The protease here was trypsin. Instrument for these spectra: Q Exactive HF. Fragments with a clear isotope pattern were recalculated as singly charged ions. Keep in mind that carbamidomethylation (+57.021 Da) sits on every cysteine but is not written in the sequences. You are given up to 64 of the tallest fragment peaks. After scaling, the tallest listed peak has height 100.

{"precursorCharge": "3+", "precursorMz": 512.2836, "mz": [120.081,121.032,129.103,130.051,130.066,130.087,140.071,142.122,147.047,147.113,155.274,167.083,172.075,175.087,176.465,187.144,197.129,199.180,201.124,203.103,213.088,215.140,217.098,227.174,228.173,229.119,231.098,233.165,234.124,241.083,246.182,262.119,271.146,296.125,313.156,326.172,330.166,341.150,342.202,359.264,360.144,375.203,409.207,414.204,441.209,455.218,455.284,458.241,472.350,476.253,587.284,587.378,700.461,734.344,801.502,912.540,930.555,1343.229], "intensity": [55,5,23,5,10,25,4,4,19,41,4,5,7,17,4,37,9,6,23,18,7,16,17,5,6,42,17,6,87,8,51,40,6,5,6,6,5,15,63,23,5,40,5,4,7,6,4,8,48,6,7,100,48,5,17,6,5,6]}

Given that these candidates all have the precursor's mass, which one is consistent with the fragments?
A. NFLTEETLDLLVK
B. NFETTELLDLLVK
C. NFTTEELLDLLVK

Final answer: A, NFLTEETLDLLVK. Tally of matched b and y ions: 12 for A, 7 for B and 7 for C.

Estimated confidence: high
Fragment ions: y1+ at 147.11, y2+ at 246.18, y3+ at 359.26, y4+ at 472.35, y5+ at 587.38, y6+ at 700.46, y7+ at 801.50, y8+ at 930.56, b2+ at 262.12, b3+ at 375.20, b4+ at 476.25, b6+ at 734.34, y1-H2O+ at 129.10, y1-NH3+ at 130.09, y2-H2O+ at 228.17, y8-H2O+ at 912.54, b4-H2O+ at 458.24, b5-H2O+ at 587.28, a2+ at 234.12, LT-CO internal at 187.14, LT-H2O internal at 197.13, LL-CO internal at 199.18, LD-CO internal at 201.12, TE-CO internal at 203.10, TE-H2O internal at 213.09, LT internal at 215.14, LL internal at 227.17, LD internal at 229.12, TE internal at 231.10, TLD internal at 330.17, LDL internal at 342.20, LDLL internal at 455.28, imm. F at 120.08